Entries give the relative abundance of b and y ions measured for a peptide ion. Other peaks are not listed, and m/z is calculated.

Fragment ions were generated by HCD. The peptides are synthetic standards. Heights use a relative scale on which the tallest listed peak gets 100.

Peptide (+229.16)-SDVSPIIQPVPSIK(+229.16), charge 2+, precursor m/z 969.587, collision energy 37
317.202 / 6 (b(1))
376.276 / 35 (y(1))
432.229 / 66 (b(2))
489.360 / 11 (y(2))
531.298 / 29 (b(3))
576.392 / 4 (y(3))
618.330 / 44 (b(4))
673.445 / 100 (y(4))
715.382 / 6 (b(5))
772.513 / 4 (y(5))
828.466 / 32 (b(6))
869.566 / 29 (y(6))
941.551 / 18 (b(7))
997.624 / 3 (y(7))
1069.609 / 17 (b(8))
1110.708 / 3 (y(8))
1166.662 / 1 (b(9))
1265.730 / 3 (b(10))
1320.845 / 3 (y(10))
1407.877 / 1 (y(11))

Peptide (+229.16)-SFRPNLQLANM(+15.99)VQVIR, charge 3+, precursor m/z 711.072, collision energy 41
175.119 / 71 (y(1))
288.203 / 10 (y(2))
310.690 / 7 (b(3)^2)
317.202 / 17 (b(1))
387.271 / 10 (y(3))
416.237 / 9 (b(5)^2)
464.271 / 30 (b(2))
472.779 / 8 (b(6)^2)
515.330 / 15 (y(4))
536.809 / 52 (b(7)^2)
593.351 / 39 (b(8)^2)
614.398 / 18 (y(5))
628.869 / 54 (b(9)^2)
650.874 / 6 (y(11)^2)
685.891 / 100 (b(10)^2)
756.422 / 3 (y(13)^2)
759.408 / 12 (b(11)^2)
761.434 / 2 (y(6))
831.467 / 2 (b(5))
922.506 / 3 (b(14)^2)
944.552 / 5 (b(6))
946.514 / 7 (y(8))
1072.610 / 9 (b(7))
1185.694 / 5 (b(8))
1256.731 / 3 (b(9))
1370.774 / 4 (b(10))

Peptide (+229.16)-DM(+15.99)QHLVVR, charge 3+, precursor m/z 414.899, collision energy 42
175.119 / 100 (y(1))
274.187 / 30 (y(2))
312.203 / 15 (y(5)^2)
345.197 / 99 (b(1))
373.256 / 98 (y(3))
379.179 / 6 (b(4)^2)
486.340 / 97 (y(4))
492.233 / 14 (b(2))
620.291 / 10 (b(3))
623.399 / 16 (y(5))
757.350 / 1 (b(4))

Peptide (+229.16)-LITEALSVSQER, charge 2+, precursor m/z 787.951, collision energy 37
175.119 / 54 (y(1))
304.162 / 5 (y(2))
343.254 / 100 (b(1))
432.220 / 4 (y(3))
456.338 / 45 (b(2))
519.252 / 10 (y(4))
557.386 / 16 (b(3))
618.321 / 6 (y(5))
686.429 / 35 (b(4))
705.353 / 14 (y(6))
757.466 / 43 (b(5))
818.437 / 11 (y(7))
870.550 / 26 (b(6))
889.474 / 30 (y(8))
957.582 / 21 (b(7))
1018.516 / 16 (y(9))
1056.650 / 3 (b(8))
1119.564 / 46 (y(10))
1143.682 / 4 (b(9))
1232.648 / 42 (y(11))
1271.741 / 1 (b(10))
1400.783 / 7 (b(11))

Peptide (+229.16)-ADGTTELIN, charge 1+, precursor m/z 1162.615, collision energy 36
301.207 / 15 (b(1))
416.234 / 49 (b(2))
473.256 / 12 (b(3))
574.303 / 21 (b(4))
675.351 / 24 (b(5))
804.394 / 100 (b(6))
917.478 / 40 (b(7))
1030.562 / 9 (b(8))

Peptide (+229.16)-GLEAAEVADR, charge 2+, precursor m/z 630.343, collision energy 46
175.119 / 100 (y(1))
287.192 / 29 (b(1))
290.146 / 5 (y(2))
361.183 / 6 (y(3))
400.276 / 16 (b(2))
460.251 / 20 (y(4))
529.318 / 45 (b(3))
589.294 / 3 (y(5))
600.355 / 53 (b(4))
660.331 / 5 (y(6))
671.393 / 42 (b(5))
731.368 / 12 (y(7))
800.435 / 37 (b(6))
860.411 / 4 (y(8))
899.504 / 3 (b(7))
973.495 / 2 (y(9))

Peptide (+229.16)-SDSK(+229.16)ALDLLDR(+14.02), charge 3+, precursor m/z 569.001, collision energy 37
189.135 / 96 (y(1))
304.162 / 3 (y(2))
317.202 / 5 (b(1))
417.246 / 3 (y(3))
432.229 / 31 (b(2))
438.763 / 8 (b(4)^2)
474.282 / 10 (b(5)^2)
519.261 / 2 (b(3))
530.330 / 44 (y(4))
530.824 / 8 (b(6)^2)
588.337 / 100 (b(7)^2)
593.871 / 2 (y(8)^2)
637.388 / 35 (y(9)^2)
644.879 / 26 (b(8)^2)
694.901 / 3 (y(10)^2)
701.421 / 12 (b(9)^2)
758.441 / 6 (y(6))
758.935 / 46 (b(10)^2)
829.478 / 5 (y(7))

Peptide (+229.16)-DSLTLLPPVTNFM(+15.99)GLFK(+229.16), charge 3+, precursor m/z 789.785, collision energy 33
345.197 / 3 (b(1))
376.276 / 32 (y(1))
432.229 / 5 (b(2))
523.344 / 36 (y(2))
545.313 / 7 (b(3))
636.428 / 6 (y(3))
646.361 / 33 (b(4))
693.450 / 35 (y(4))
699.886 / 2 (y(10)^2)
748.413 / 25 (y(11)^2)
759.445 / 77 (b(5))
804.955 / 2 (y(12)^2)
840.485 / 10 (y(5))
872.529 / 100 (b(6))
969.582 / 3 (b(7))
987.553 / 6 (y(6))
1101.596 / 4 (y(7))
1165.703 / 2 (b(9))
1202.644 / 4 (y(8))
1398.765 / 3 (y(10))
1495.818 / 2 (y(11))

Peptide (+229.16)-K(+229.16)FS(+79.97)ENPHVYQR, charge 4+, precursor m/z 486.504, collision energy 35
175.119 / 24 (y(1))
294.218 / 6 (b(1)^2)
303.178 / 7 (y(2))
351.688 / 23 (y(5)^2)
367.752 / 9 (b(2)^2)
400.214 / 43 (y(6)^2)
460.236 / 6 (b(7)^3)
466.241 / 80 (y(3))
493.258 / 2 (b(8)^3)
515.772 / 3 (b(4)^2)
565.309 / 100 (y(4))
572.794 / 59 (b(5)^2)
621.320 / 6 (b(6)^2)
689.850 / 3 (b(7)^2)
702.368 / 22 (y(5))
799.421 / 7 (y(6))

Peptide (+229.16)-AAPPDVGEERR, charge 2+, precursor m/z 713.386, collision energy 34
175.119 / 100 (y(1))
301.207 / 30 (b(1))
331.220 / 16 (y(2))
372.244 / 76 (b(2))
460.263 / 14 (y(3))
527.767 / 18 (y(9)^2)
589.305 / 11 (y(4))
626.330 / 33 (b(10)^2)
681.377 / 96 (b(5))
745.395 / 63 (y(6))
966.509 / 12 (b(8))
1054.528 / 20 (y(9))
1095.552 / 12 (b(9))
1125.565 / 6 (y(10))
1251.653 / 28 (b(10))